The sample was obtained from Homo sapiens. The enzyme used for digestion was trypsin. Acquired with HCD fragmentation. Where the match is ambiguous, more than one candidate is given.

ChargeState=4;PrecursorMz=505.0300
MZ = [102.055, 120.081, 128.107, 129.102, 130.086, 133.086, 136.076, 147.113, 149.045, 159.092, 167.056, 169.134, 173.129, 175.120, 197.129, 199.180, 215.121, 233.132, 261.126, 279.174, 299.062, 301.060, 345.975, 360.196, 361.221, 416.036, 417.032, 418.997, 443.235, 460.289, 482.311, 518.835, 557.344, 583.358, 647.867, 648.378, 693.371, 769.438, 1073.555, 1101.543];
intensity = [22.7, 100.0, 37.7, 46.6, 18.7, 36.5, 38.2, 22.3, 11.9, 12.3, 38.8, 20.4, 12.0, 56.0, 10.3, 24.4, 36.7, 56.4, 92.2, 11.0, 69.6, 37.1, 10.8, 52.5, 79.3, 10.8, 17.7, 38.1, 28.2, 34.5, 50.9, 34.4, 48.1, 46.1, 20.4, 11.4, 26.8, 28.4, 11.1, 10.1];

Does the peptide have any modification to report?
Yes. Modification(s): oxidation on M1.

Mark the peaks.
175.12 y1 | 361.22 y3 | 460.29 y4 | 557.34 y5 | 279.17 y5^2+ | 518.84 y9^2+ | 583.36 y10^2+ | 261.13 b2 | 360.20 b3 | 197.13 b2-CH4SO | 443.24 b4-H2O | 233.13 a2 | 102.06 Imm-E | 120.08 Imm-F

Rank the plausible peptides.
M(+15.99)LVTFDEELRPLPVSVR
Confidence in the match: fairly high